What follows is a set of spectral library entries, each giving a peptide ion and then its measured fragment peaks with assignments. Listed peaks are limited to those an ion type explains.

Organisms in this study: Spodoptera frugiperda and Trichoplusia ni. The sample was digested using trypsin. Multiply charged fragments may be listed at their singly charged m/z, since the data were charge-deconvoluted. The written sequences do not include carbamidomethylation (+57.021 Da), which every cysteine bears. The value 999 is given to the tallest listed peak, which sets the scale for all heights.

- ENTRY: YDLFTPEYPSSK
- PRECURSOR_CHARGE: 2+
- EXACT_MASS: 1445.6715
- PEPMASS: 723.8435
m/z 120.081 I 147 <imm F>
m/z 129.102 I 26 <y1-18>
m/z 136.076 I 320 <imm Y>
m/z 147.113 I 26 <y1>
m/z 199.107 I 35 <internal-TP>
m/z 227.104 I 125 <internal-PE>
m/z 233.165 I 40 <internal-LF-28>
m/z 249.122 I 58 <internal-FT>
m/z 251.102 I 172 <a2>
m/z 261.159 I 43 <internal-LF>
m/z 279.098 I 511 <b2>
m/z 321.177 I 50 <y3>
m/z 390.165 I 39 <internal-PEY>
m/z 392.183 I 260 <b3>
m/z 404.197 I 46 <y7^2+>
m/z 418.230 I 914 <y4>
m/z 581.290 I 282 <y5>
m/z 807.389 I 999 <y7>
m/z 908.432 I 513 <y8>
m/z 1055.505 I 246 <y9>
Probability: 99%

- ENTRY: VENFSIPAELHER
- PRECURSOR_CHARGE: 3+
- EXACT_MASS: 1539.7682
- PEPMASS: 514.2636
m/z 120.081 I 25 <imm F>
m/z 141.103 I 13 <internal-PA-28>
m/z 169.097 I 15 <internal-PA>
m/z 175.119 I 17 <y1>
m/z 201.124 I 127 <a2>
m/z 226.082 I 12 <internal-EN-18>
m/z 229.119 I 76 <b2>
m/z 234.124 I 58 <internal-NF-28>
m/z 244.093 I 22 <internal-EN>
m/z 262.119 I 61 <internal-NF>
m/z 298.140 I 18 <internal-PAE>
m/z 304.162 I 11 <y2>
m/z 331.141 I 98 <internal-NFS-18>
m/z 343.162 I 33 <b3>
m/z 349.151 I 24 <internal-NFS>
m/z 441.221 I 36 <y3>
m/z 554.306 I 54 <y4>
m/z 677.327 I 13 <internal-PAELHE>
m/z 683.348 I 64 <y5>
m/z 754.386 I 103 <y6>
m/z 833.427 I 15 <y7-18>
m/z 834.413 I 29 <y7-17>
m/z 851.438 I 999 <y7>
m/z 964.523 I 69 <y8>
m/z 1051.555 I 105 <y9>
Probability: 99%

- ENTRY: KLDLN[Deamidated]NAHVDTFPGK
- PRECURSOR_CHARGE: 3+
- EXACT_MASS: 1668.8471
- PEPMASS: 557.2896
m/z 120.081 I 121 <imm F>
m/z 129.102 I 798 <y1-18>
m/z 130.086 I 163 <y1-17>
m/z 147.113 I 318 <y1>
m/z 204.134 I 245 <y2>
m/z 225.159 I 47 <b2-17>
m/z 242.185 I 42 <b2>
m/z 266.151 I 489 <y5-18^2+>
m/z 284.161 I 254 <y3-17>
m/z 301.187 I 999 <y3>
m/z 357.213 I 58 <b3>
m/z 448.256 I 50 <y4>
m/z 450.734 I 157 <y8^2+>
m/z 549.304 I 155 <y5>
m/z 611.812 I 112 <b11^2+>
m/z 657.324 I 222 <y12^2+>
m/z 664.328 I 286 <y6>
m/z 676.334 I 117 <b12-18^2+>
m/z 685.348 I 123 <b12^2+>
m/z 753.376 I 124 <b7-17>
m/z 763.401 I 412 <y7>
m/z 770.403 I 231 <b7>
m/z 900.450 I 136 <y8>
m/z 907.467 I 328 <b8>
m/z 1085.537 I 114 <y10>
m/z 1121.564 I 238 <b10>
m/z 1200.561 I 370 <y11>
m/z 1204.599 I 469 <b11-18>
m/z 1428.674 I 552 <y13>
m/z 1541.765 I 642 <y14>
Probability: 95%

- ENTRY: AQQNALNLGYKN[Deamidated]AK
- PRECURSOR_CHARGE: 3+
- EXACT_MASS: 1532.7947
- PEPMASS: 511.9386
m/z 129.102 I 754 <y1-18>
m/z 130.086 I 132 <y1-17>
m/z 136.076 I 274 <imm Y>
m/z 147.113 I 311 <y1>
m/z 183.077 I 495 <b2-17>
m/z 200.103 I 639 <b2>
m/z 200.141 I 177 <y2-18>
m/z 218.150 I 907 <y2>
m/z 304.164 I 189 <y5-17^2+>
m/z 333.180 I 212 <y3>
m/z 461.273 I 169 <y4>
m/z 603.826 I 221 <y11^2+>
m/z 659.351 I 999 <y12-17^2+>
m/z 667.870 I 375 <y12^2+>
m/z 681.360 I 855 <y6>
m/z 908.489 I 553 <y8>
m/z 1021.583 I 220 <y9>
Probability: 99%